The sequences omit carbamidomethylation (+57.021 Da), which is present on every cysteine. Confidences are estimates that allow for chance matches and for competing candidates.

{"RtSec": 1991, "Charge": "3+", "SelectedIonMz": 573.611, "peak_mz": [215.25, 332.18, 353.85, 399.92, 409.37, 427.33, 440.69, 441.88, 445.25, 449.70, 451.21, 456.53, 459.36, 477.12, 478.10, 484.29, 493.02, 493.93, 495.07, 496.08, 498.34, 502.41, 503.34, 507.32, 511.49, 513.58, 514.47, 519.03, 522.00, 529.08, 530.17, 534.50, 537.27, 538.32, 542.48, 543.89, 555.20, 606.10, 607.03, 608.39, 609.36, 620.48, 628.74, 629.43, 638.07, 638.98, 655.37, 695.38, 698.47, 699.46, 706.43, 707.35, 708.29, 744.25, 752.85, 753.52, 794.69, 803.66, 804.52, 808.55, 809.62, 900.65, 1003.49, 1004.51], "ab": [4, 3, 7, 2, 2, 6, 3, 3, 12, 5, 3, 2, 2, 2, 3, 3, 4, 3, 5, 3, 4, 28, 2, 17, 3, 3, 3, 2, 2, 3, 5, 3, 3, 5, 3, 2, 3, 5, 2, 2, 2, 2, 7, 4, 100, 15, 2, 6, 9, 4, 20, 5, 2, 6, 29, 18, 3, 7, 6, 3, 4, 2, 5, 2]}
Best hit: LTDDPRW(+15.99)LPAM(+15.99)SER
How sure: 0.75
Other contenders: LTDDP(+15.99)RWLPAM(+15.99)SER (confidence 0.10)
Source protein: Beta-galactosidase (lacZ, P00722) | Taxon: Escherichia coli | Precursor neutral mass: 1717.811 Da
Peak assignments for the leading candidate:
mz,ion
215.25,b2
445.25,b4
502.41,y8-H2O 2+ or y12 3+
507.32,b8 2+
511.49,y8 2+
538.32,y4
542.48,b5
609.36,y5
638.07,y10 2+
695.38,y11 2+
698.47,b6
706.43,y6
707.35,y6 iso1
752.85,y12 2+

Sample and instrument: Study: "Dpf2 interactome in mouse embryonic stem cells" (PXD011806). Sample: Mus musculus. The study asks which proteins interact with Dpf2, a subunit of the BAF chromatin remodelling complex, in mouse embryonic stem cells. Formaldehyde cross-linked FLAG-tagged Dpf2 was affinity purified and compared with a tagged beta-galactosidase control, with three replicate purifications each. Sample details: strain: E14; material: embryonic stem cells; extract: formaldehyde cross-linked FLAG affinity purification eluate, all gel bands. The protease used was trypsin. Fragmentation by CID; spectra measured on LTQ Orbitrap Velos. The fragment scans are low resolution (about ±0.5 m/z).